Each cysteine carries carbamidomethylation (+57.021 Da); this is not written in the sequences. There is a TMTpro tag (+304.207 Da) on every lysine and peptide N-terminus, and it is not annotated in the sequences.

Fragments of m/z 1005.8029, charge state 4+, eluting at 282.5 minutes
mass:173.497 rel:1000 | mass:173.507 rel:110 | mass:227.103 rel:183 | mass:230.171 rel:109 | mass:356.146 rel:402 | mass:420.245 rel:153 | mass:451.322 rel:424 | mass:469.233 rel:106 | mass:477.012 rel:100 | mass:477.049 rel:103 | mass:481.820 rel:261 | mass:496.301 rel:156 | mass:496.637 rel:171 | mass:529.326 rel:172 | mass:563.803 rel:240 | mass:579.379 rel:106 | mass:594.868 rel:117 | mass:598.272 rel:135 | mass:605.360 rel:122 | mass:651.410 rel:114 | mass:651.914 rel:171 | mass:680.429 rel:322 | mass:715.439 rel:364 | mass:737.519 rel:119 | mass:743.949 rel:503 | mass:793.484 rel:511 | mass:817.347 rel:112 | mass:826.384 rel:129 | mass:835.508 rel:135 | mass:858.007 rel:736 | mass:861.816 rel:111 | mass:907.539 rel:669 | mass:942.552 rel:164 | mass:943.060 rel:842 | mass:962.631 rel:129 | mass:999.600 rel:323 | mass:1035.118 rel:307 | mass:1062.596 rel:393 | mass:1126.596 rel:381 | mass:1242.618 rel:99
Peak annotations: 451.322 (y1+ +K) | 579.379 (y2+ +Q) | 680.429 (y3+ +T) | 1126.596 (y7+) | 563.803 (y7++) | 737.519 (b1+ +K) | 962.631 (b4+ +GPA) | 481.820 (b4++) | 594.868 (b6++ +PE) | 651.410 (b7++ +L) | 715.439 (b8++ +Q) | 743.949 (b9++ +G) | 793.484 (b10++ +V) | 858.007 (b11++ +E) | 907.539 (b12++ +V) | 943.060 (b13++ +A) | 999.600 (b14++ +L) | 1035.118 (b15++ +A) | 1062.596 (y7-CH4SO+) | 227.103 (int. PE) | 356.146 (int. PEE) | 469.233 (int. PEEL) | 598.272 (int. PEELE) | 651.914 (b7++ M+1)
Putative IDs:
1. KGPAPELQGVEVALAPEELELDPMAM[Oxidation]TQK [60%]
2. KGPAPELQGVEVALAPEELELDPM[Oxidation]AMTQK [40%]
These differ only in where the modification sits.
Protein: Splicing factor 3B subunit 2 (Sf3b2, Q3UJB0)
Organism: Mus musculus
Precursor neutral mass: 4019.182 Da

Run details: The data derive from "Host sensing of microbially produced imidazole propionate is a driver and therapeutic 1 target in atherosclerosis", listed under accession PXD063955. The sample comes from Mus musculus. The peptides result from digestion with trypsin. Fragmentation: HCD; instrument: Orbitrap Fusion.